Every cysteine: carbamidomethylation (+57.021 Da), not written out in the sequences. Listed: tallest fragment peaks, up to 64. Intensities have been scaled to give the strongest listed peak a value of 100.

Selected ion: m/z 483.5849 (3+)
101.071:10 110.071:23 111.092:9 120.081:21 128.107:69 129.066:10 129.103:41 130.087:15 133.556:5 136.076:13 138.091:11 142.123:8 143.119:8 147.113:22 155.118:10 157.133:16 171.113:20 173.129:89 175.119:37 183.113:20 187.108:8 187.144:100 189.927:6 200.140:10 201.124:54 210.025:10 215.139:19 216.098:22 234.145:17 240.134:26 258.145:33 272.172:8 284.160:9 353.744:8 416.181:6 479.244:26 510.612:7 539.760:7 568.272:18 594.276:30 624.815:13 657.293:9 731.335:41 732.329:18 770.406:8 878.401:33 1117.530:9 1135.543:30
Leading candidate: VTIGSLFHDTGSSK (confident)
PTMs: none
Formula: C63H101N17O22
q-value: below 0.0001
Assigned peaks:
  110.071 H immonium
  120.081 F immonium
  129.103 y1-H2O
  130.087 y1-NH3
  143.119 int. IG-CO
  147.113 y1
  171.113 int. IG
  173.129 a2
  183.113 b2-H2O
  187.144 int. TI-CO
  201.124 b2
  215.139 int. TI
  234.145 y2
  240.134 int. IGS-H2O
  258.145 int. IGS
  479.244 y5
  539.760 y10++
  568.272 y11++
  594.276 y6
  624.815 y12++
  731.335 y7
  878.401 y8
  1117.530 y11-H2O
  1135.543 y11

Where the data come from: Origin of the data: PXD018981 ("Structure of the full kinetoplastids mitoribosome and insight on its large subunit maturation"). The study covers Leishmania tarentolae and Trypanosoma cruzi cruzi. Cryo-EM study of mitoribosomes purified from the kinetoplastid parasites Leishmania tarentolae and Trypanosoma cruzi. Proteomics of the purified mitoribosome samples identifies their protein composition. The two species are analysed separately, without a treatment comparison. The proteins were cleaved with trypsin. Peptides were fragmented with HCD and the spectra were recorded on Q Exactive.